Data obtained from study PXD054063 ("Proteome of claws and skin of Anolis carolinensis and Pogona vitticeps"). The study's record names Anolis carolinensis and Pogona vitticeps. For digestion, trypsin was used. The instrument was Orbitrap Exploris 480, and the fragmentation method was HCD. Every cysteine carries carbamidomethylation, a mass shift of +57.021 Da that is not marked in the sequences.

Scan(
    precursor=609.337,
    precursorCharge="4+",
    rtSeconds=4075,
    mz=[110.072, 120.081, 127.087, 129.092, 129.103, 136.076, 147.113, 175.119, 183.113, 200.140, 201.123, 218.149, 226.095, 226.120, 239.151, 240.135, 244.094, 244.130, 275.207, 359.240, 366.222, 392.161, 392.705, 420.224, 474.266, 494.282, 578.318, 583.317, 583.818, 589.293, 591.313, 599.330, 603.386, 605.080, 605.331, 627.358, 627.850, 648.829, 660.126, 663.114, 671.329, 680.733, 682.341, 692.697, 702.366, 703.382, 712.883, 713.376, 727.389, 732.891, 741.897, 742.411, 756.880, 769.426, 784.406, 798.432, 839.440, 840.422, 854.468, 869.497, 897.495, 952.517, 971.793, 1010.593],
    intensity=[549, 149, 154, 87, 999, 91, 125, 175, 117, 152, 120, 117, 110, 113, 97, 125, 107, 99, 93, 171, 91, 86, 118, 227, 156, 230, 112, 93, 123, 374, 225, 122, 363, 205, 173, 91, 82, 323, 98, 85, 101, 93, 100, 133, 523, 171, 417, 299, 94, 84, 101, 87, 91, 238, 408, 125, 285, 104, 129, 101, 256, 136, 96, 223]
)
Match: NLRNTQGILKDTQLHLDDALR
Conf.: 0.50
Competing matches: NLRNTQGLLKDTQLHLDDALR (0.50)
Ion assignments (top candidate):
175.12  y1+
359.24  y3+
474.27  y4+
589.29  y5+
702.37  y6+
839.44  y7+
420.22  y7++
952.52  y8+
591.31  y10++
648.83  y11++
712.88  y12++
769.43  y13++
854.47  y15++
599.33  b5+
727.39  b6+
784.41  b7+
392.71  b7++
897.50  b8+
1010.59  b9+
627.36  b11++
741.90  b13++
798.43  b14++
578.32  b15+++
692.70  b18+++
366.22  b3-H2O+
732.89  b13-H2O++
200.14  a2+
869.50  a8+
605.08  precursor-NH3++++
244.13  internal-KD
110.07  imm H
605.33  precursor-NH3++++ isotope